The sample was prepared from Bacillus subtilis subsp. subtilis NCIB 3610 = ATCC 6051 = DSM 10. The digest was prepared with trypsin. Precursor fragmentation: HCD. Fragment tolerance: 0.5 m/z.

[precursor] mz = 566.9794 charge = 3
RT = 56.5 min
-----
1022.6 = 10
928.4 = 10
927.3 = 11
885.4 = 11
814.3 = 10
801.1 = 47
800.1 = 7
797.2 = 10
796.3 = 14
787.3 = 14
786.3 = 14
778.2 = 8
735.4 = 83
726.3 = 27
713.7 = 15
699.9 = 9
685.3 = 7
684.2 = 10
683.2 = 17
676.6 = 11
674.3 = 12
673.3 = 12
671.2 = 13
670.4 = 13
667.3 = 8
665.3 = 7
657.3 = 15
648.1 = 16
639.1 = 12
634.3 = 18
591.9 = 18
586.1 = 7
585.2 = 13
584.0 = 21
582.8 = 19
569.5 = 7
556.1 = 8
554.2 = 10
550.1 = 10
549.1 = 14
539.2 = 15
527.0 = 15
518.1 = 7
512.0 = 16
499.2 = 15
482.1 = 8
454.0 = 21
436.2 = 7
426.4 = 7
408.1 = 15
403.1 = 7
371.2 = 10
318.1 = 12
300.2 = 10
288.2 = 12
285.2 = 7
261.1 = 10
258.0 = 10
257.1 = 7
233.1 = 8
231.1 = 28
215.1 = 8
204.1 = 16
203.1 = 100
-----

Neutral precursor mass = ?
1697.916 Da, the result of (m/z minus 1.00728) times 3.

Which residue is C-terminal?
V = valine.

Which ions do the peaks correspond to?
y_3 = 288.2, y_6 = 673.3, y_8 = 885.4, y_9 = 1022.6, y_9(2+) = 512.0, y_10(2+) = 585.2, y_12(2+) = 670.4, y_13(2+) = 735.4, b_2 = 231.1, b_7 = 814.3, a_2 = 203.1

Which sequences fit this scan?
VMEGLFHVIKQEIGV
Match confidence: 0.99

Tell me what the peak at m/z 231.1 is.
The m/z 231.1 peak is b_2, meaning the first 2 residues (VM), charge 1+.